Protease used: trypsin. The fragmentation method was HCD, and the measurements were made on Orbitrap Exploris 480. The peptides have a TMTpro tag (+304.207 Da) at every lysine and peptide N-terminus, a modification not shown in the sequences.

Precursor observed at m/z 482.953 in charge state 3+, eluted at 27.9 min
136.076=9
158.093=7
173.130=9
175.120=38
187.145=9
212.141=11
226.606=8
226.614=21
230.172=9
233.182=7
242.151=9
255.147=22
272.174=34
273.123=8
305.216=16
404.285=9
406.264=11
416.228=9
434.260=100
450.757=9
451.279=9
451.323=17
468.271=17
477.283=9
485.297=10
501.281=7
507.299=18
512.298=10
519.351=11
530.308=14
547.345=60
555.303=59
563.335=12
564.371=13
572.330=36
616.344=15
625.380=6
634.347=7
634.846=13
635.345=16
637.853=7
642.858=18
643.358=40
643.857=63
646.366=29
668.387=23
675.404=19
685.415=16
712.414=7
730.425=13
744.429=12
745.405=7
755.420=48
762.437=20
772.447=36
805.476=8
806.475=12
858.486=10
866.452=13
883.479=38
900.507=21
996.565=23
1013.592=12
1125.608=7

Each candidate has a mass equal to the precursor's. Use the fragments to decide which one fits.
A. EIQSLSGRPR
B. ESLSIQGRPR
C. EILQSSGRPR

Final answer: A, EIQSLSGRPR. Matched b and y ion counts: 14 for A, 6 for B and 10 for C.

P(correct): 99%
Explained peaks:
* 158.093 = y1-NH3
* 175.120 = y1
* 242.151 = int(IQ)
* 255.147 = y2-NH3
* 272.174 = y2
* 305.216 = tag ion
* 406.264 = a1
* 434.260 = b1
* 450.757 = y8^2
* 468.271 = y4-NH3
* 485.297 = y4
* 507.299 = y9^2
* 519.351 = a2
* 547.345 = b2
* 555.303 = y5-NH3
* 572.330 = y5
* 668.387 = y6-NH3
* 675.404 = b3
* 685.415 = y6
* 744.429 = b4-H2O
* 745.405 = b4-NH3
* 755.420 = y7-NH3
* 762.437 = b4
* 772.447 = y7
* 883.479 = y8-NH3
* 900.507 = y8
* 996.565 = y9-NH3
* 1013.592 = y9